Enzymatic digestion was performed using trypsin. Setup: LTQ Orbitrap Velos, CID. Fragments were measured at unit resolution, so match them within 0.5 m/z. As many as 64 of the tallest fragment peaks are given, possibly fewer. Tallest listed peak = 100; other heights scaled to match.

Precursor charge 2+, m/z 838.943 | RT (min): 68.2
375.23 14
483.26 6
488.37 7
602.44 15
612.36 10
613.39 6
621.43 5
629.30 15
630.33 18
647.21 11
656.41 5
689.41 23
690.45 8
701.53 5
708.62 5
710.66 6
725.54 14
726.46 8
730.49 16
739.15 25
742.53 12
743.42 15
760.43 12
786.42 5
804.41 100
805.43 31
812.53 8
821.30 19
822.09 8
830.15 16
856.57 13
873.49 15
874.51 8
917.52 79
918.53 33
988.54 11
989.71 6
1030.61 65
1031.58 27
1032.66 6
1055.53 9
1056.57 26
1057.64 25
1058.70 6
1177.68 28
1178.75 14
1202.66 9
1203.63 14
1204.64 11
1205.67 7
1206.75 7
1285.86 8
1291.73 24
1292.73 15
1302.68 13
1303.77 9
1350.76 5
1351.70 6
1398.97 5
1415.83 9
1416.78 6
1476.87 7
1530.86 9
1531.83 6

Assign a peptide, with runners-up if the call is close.
SLGQNFLIDSNIIDK, almost certain, 99%

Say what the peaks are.
* 375.23 = y3
* 483.26 = b5-17
* 488.37 = y4
* 602.44 = y5
* 629.30 = b6-18
* 630.33 = b6-17
* 647.21 = b6
* 689.41 = y6
* 690.45 = y6 isotope
* 701.53 = y12-18^2+
* 710.66 = y12^2+
* 739.15 = y13^2+
* 743.42 = b7-17
* 760.43 = b7
* 786.42 = y7-18
* 804.41 = y7
* 805.43 = y7 isotope
* 830.15 = precursor-18^2+
* 856.57 = b8-17
* 873.49 = b8
* 874.51 = b8 isotope
* 917.52 = y8
* 918.53 = y8 isotope
* 988.54 = b9
* 989.71 = b9 isotope
* 1030.61 = y9
* 1031.58 = y9 isotope
* 1177.68 = y10
* 1178.75 = y10 isotope
* 1291.73 = y11
* 1292.73 = y11 isotope
* 1302.68 = b12
* 1303.77 = b12 isotope
* 1415.83 = b13
* 1416.78 = b13 isotope
* 1476.87 = y13
* 1530.86 = b14
* 1531.83 = b14 isotope

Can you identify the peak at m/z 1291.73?
The ion y11 accounts for m/z 1291.73: the last 11 residues (NFLIDSNIIDK), charge 1+.